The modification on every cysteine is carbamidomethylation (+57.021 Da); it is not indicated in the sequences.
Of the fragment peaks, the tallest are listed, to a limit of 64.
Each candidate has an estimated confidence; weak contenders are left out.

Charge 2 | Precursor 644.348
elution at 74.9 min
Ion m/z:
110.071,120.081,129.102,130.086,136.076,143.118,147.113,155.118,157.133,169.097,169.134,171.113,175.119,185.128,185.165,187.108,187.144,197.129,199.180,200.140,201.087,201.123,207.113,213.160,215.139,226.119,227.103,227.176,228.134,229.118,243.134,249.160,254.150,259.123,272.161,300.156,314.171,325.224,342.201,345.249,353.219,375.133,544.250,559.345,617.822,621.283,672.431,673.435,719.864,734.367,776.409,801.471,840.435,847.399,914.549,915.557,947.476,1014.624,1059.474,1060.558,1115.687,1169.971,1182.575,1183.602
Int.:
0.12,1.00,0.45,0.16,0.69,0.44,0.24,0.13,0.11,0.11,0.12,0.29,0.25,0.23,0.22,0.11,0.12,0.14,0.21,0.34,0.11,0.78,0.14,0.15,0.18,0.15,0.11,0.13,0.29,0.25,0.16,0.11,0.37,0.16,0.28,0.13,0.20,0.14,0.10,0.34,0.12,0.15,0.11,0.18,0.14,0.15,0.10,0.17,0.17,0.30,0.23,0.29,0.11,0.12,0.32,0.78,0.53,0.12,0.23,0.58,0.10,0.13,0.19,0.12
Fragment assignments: 175.119 y1, 621.283 y4, 734.367 y5, 947.476 y7, 1060.558 y8, 228.134 b2, 200.140 a2
Plausible peptides:
- NLLNVIWEMR (98%)
Modified residues: none
Formula: C58H94N16O15S
Calculated monoisotopic mass: 1286.6805 Da
Explained intensity: 16%
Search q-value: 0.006
Precursor neutral mass: 1286.681 Da
Residues whose order the peaks leave open: N1-L2, N4-V5, W7-M9
Another precursor seems to contribute: GLTVLELAELVK [z=2] - 147.113 y1, 171.113 b2, 272.161 b3, 559.345 y5, 672.431 y6, 801.471 y7

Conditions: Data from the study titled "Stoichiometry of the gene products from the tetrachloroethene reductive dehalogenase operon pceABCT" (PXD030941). Digestion enzyme: trypsin. The data come from Orbitrap Exploris 480.